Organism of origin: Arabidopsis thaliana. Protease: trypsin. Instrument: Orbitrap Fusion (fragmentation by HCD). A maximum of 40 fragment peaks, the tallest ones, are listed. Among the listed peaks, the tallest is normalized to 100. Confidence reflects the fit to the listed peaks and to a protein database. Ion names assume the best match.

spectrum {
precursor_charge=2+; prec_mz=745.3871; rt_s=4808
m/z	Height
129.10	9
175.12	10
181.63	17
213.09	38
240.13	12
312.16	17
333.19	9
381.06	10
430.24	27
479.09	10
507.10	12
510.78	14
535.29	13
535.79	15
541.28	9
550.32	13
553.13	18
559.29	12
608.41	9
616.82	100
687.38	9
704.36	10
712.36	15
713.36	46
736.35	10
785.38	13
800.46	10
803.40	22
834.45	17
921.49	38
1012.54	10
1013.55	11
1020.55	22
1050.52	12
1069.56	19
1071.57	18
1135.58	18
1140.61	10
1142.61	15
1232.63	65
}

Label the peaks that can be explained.
y2 +WK	333.19
y3 +P	430.24
y4 +E	559.29
y5 +K	687.38
y6 +F	834.45
y7 +S	921.49
y8 +V	1020.55
y8²⁺	510.78
y9 +D	1135.58
y10 +P	1232.63
y10²⁺	616.82
b8	803.40
y1-H2O	129.10
y4-H2O	541.28
b3-H2O	240.13
b8-H2O	785.38
PD internal	213.09
PDV internal	312.16

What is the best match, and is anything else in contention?
1) GSIPDVSFKEPWK (0.99)

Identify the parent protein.
Alpha/beta-Hydrolases superfamily protein (MAGL16, Q8VZV6), residues 201 to 213; the same sequence is also encoded elsewhere (other genes: 1).

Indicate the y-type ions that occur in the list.
y2, y3, y4, y5, y6, y7, y8, y9 and y10.

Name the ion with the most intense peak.
Peak at m/z 616.82, assigned y10²⁺: the last 10 residues (PDVSFKEPWK), charge 2+.

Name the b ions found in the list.
b8.